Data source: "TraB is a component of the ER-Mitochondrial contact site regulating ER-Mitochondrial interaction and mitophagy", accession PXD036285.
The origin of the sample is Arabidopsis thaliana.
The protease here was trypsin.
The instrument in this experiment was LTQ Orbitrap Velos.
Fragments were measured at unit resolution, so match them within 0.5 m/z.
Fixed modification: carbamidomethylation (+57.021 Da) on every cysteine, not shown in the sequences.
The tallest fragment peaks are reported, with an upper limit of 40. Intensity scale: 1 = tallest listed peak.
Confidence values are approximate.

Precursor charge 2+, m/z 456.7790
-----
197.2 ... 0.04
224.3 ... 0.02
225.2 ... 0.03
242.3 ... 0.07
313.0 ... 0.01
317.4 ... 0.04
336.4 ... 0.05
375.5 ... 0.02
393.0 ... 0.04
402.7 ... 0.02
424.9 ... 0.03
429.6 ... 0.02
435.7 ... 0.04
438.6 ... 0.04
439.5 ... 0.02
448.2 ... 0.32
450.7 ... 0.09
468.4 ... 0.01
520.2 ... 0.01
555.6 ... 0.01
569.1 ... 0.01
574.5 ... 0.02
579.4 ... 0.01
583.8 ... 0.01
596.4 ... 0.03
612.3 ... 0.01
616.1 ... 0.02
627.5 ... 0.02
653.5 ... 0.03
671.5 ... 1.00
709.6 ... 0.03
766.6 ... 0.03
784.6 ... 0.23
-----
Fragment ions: {"y3": 317.4, "y6": 671.5, "y6²⁺": 336.4, "y7": 784.6, "y7²⁺": 393.0, "b2": 242.3, "b5": 596.4, "b6": 709.6, "y6-H2O": 653.5, "b2-NH3": 225.2, "parent-H2O²⁺": 448.2}
Matches:
1) KLPQEIGK [99%]
Modified residues: none; Elemental formula: C41H73N11O12; Matched intensity: 79%; Bond coverage: 4 of 7; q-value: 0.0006; Neutral mass: 911.543 Da